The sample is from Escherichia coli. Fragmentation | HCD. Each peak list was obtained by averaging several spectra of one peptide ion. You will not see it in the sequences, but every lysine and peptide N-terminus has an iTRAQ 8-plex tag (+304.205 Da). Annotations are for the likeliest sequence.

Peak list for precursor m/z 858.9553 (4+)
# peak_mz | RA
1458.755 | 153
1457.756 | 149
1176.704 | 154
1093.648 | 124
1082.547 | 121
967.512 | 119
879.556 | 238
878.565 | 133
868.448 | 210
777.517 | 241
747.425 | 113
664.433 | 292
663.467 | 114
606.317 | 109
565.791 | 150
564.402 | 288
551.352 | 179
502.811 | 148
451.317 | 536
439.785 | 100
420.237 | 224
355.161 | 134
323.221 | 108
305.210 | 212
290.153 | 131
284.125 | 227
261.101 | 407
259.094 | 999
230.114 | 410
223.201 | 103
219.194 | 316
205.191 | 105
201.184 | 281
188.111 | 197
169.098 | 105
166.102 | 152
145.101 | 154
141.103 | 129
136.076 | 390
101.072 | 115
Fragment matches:
101.072: imm(Q)
136.076: imm(Y)
230.114: internal-GAT
284.125: internal-DAP
305.210: cleaved tag
355.161: internal-DAPA
451.317: y1
551.352: b2
564.402: y2
663.467: y3
664.433: b3
777.517: b4
878.565: b5
879.556: y5
1093.648: b8
1176.704: b9-H2O
Shortlist:
* FVLLTSGATVADYN(+0.98)DAPADAQQSEVLK - fairly confident
Elemental formula: C138[13C]14H242N36[15N]2O51
Protein's organism: Escherichia coli
Residues whose order the peaks leave open: F1-V2, S6-A8, T9-Q22, S23-E24